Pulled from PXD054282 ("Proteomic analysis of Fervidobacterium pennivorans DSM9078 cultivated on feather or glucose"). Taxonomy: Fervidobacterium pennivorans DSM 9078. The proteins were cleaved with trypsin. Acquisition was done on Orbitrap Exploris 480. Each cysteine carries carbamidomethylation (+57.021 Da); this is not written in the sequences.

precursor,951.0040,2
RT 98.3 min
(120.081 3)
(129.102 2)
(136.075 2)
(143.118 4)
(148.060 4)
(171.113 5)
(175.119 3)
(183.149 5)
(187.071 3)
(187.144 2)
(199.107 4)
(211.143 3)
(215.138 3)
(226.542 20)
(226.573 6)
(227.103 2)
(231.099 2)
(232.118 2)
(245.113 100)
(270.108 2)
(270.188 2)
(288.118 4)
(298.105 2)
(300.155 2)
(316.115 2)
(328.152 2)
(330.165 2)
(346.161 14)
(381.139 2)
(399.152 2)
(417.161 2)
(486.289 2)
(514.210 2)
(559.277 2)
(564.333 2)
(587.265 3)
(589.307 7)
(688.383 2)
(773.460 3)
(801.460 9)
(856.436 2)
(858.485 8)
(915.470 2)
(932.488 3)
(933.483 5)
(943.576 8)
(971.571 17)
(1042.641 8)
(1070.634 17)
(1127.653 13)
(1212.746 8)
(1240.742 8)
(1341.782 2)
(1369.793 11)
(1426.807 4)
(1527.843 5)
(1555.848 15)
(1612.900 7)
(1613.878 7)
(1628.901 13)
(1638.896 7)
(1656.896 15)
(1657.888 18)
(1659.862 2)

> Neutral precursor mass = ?
With 1.00728 as the proton mass, (m/z − 1.00728) × 2 = 1899.993 Da.

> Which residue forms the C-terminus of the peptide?
Glutamate, written E.

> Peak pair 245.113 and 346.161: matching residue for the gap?
For a gap of 101.048, the match is threonine (T), with residue mass 101.048.

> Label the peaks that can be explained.
imm(F) = 120.081, internal IG-CO = 143.118, y1 = 148.060, internal IG = 171.113, internal EG = 187.071, internal TP = 199.107, y2-H2O = 227.103, internal ET = 231.099, y2 = 245.113, internal GET-H2O = 270.108, b2 = 270.188, internal GET = 288.118, internal EGE-H2O = 298.105, internal GIE = 300.155, internal EGE = 316.115, y3-H2O = 328.152, y3 = 346.161, internal EGET = 417.161, b9++ = 486.289, y5-H2O = 514.210, b11++ = 564.333, b5 = 589.307, b6 = 688.383, b7 = 801.460, b8 = 858.485, a9 = 943.576, b9 = 971.571, a10 = 1042.641, b10 = 1070.634, b11 = 1127.653, a12 = 1212.746, b12 = 1240.742, a13 = 1341.782, b13 = 1369.793, b14 = 1426.807, b15 = 1555.848, a16 = 1628.901, b16-H2O = 1638.896, b16 = 1656.896, b16 isotope = 1657.888

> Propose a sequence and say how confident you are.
{"LRFGDVIGIVGIEGETPE": "confident, 99%"}

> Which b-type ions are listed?
b2, b5, b6, b7, b8, b9, b10, b11, b12, b13, b14, b15 and b16.

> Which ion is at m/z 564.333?
The peak at m/z 564.333 belongs to b11++, i.e. the first 11 residues (LRFGDVIGIVG), charge 2+.